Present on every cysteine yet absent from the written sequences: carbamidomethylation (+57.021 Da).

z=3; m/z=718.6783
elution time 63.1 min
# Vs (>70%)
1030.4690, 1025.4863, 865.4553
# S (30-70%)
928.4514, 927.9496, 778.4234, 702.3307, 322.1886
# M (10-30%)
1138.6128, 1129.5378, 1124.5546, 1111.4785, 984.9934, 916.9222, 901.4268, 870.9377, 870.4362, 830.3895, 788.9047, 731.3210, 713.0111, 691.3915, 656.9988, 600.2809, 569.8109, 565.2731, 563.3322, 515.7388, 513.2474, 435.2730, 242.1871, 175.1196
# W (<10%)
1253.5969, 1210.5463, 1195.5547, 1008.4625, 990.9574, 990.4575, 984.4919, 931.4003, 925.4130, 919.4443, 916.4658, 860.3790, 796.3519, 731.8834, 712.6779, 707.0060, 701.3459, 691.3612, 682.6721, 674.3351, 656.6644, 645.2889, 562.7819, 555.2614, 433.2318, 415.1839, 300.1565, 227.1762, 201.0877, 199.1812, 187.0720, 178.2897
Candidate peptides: {"LYHDAMVAEVCSSQQIFR": "confident, 99%"}
Error: +4.5 ppm
Intensity explained: 64%
Bond coverage: 13 of 17
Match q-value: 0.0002
Organism: Escherichia coli
Matched peaks: [(175.1196, "y1"), (187.0720, "internal-DA"), (201.0877, "internal-AE"), (300.1565, "internal-VAE"), (322.1886, "y2"), (433.2318, "y7(2+)"), (435.2730, "y3"), (513.2474, "y8(2+)"), (515.7388, "b9(2+)"), (562.7819, "y9(2+)"), (563.3322, "y4"), (565.2731, "b10(2+)"), (600.2809, "b5"), (645.2889, "b11(2+)"), (691.3915, "y5"), (712.6779, "precursor-H2O(3+)"), (713.0111, "precursor-H2O(3+) isotope"), (731.3210, "b6"), (778.4234, "y6"), (796.3519, "b14(2+)"), (830.3895, "b7"), (860.3790, "b15(2+)"), (865.4553, "y7"), (901.4268, "b8"), (916.9222, "b16(2+)"), (990.4575, "b17(2+)"), (990.9574, "b17(2+) isotope"), (1008.4625, "y8-NH3"), (1025.4863, "y8"), (1030.4690, "b9"), (1124.5546, "y9"), (1129.5378, "b10"), (1253.5969, "y10")]

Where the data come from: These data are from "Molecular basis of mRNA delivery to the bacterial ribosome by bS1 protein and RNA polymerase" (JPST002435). Species: Escherichia coli. Sample conditions: fraction: peptide SEC fraction 9. Protease for the digest: trypsin. Acquisition: HCD on Orbitrap Fusion Lumos.